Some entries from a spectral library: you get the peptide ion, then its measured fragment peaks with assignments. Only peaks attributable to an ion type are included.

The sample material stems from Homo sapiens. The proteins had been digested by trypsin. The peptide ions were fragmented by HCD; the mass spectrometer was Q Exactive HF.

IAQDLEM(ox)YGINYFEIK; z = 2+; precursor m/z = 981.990
m/z=136.077 intensity=0.261 id=Imm-Y
m/z=147.113 intensity=0.472 id=y1
m/z=157.134 intensity=0.319 id=a2
m/z=185.129 intensity=0.449 id=b2
m/z=260.199 intensity=0.488 id=y2
m/z=313.191 intensity=0.287 id=b3
m/z=315.130 intensity=0.621 id=int(AQD)
m/z=357.178 intensity=0.256 id=int(QDL)
m/z=358.160 intensity=0.269 id=int(DLE)
m/z=371.233 intensity=0.365 id=y3-H2O
m/z=389.242 intensity=0.340 id=y3
m/z=428.216 intensity=0.881 id=b4
m/z=536.312 intensity=0.581 id=y4
m/z=699.374 intensity=0.474 id=y5
m/z=813.421 intensity=0.886 id=y6
m/z=881.423 intensity=0.216 id=y14-NH3²⁺
m/z=926.499 intensity=0.258 id=y7
m/z=1146.592 intensity=1.000 id=y9
m/z=1293.620 intensity=0.602 id=y10
m/z=1358.668 intensity=0.465 id=y11-CH4SO
m/z=1422.682 intensity=0.573 id=y11
m/z=1471.767 intensity=0.179 id=y12-CH4SO
m/z=1535.776 intensity=0.182 id=y12
m/z=1586.794 intensity=0.240 id=y13-CH4SO
m/z=1650.801 intensity=0.302 id=y13
Certainty: 0.99